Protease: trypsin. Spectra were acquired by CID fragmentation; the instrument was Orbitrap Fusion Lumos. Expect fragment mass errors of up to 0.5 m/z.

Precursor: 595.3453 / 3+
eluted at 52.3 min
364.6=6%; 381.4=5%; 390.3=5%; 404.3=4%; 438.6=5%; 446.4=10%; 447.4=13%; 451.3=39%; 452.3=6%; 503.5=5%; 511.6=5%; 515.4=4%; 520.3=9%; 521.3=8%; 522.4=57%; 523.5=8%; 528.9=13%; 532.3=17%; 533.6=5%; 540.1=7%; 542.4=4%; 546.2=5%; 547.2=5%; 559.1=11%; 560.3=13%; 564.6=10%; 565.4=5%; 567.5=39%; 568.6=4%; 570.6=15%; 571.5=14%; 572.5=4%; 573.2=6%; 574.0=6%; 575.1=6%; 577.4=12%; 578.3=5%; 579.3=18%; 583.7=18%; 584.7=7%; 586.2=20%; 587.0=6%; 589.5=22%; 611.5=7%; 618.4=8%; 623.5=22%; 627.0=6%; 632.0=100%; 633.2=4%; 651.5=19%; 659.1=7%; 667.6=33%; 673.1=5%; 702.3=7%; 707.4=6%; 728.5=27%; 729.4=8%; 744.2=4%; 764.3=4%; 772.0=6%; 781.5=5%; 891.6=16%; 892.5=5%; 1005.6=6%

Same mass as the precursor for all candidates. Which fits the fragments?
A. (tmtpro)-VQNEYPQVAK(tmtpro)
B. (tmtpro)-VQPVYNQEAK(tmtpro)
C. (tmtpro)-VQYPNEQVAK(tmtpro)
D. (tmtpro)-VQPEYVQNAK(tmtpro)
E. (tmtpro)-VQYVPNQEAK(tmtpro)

Answer: B, (tmtpro)-VQPVYNQEAK(tmtpro). Series b and y, matched ions: 5 for A, 13 for B, 5 for C, 7 for D and 10 for E.

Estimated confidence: very high, 99%
Peak identities: 451.3: y1, 522.4: y2, 651.5: y3, 447.4: y5^2, 528.9: y6^2, 627.0: y8^2, 404.3: b1, 532.3: b2, 728.5: b4, 891.6: b5, 446.4: b5^2, 1005.6: b6, 567.5: b7^2, 632.0: b8^2, 667.6: b9^2, 515.4: b2-NH3, 520.3: y6-NH3^2 or y6-H2O^2, 589.5: prec-H2O^3, 452.3: y1 iso1, 523.5: y2 iso1, 729.4: b4 iso1, 892.5: b5 iso1